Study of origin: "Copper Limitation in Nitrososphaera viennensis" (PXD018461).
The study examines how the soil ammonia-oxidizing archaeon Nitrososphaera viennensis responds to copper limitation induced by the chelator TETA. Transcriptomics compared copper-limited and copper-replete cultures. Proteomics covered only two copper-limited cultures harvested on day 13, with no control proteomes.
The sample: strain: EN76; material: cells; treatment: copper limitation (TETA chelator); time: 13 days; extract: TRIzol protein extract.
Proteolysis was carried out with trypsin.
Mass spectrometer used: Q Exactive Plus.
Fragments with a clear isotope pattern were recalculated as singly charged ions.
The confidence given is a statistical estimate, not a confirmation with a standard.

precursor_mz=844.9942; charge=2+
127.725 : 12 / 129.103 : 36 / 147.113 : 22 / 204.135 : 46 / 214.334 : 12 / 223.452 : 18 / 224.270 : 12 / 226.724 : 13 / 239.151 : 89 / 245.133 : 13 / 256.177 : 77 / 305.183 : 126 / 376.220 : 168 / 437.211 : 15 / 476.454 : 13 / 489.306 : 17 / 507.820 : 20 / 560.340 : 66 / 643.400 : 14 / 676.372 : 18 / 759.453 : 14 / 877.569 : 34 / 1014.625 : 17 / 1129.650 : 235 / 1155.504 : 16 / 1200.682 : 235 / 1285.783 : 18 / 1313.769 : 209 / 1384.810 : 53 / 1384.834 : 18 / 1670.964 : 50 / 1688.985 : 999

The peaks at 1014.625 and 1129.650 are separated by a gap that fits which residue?
Measured gap 115.025 versus residue mass 115.027: a match to aspartate (D).

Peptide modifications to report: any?
Nope.

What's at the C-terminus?
Residue: lysine (K).

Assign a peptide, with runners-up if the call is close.
VRPAVQIIHDAIATGK 0.99

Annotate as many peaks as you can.
y1 at 147.113, y2 at 204.135, y3 at 305.183, y4 at 376.220, y5 at 489.306, y6 at 560.340, b2 at 256.177, b8 at 877.569, b9 at 1014.625, b9^2+ at 507.820, b10 at 1129.650, b11 at 1200.682, b12 at 1313.769, b13 at 1384.810, y1-H2O at 129.103, b2-NH3 at 239.151, a12 at 1285.783, p at 1688.985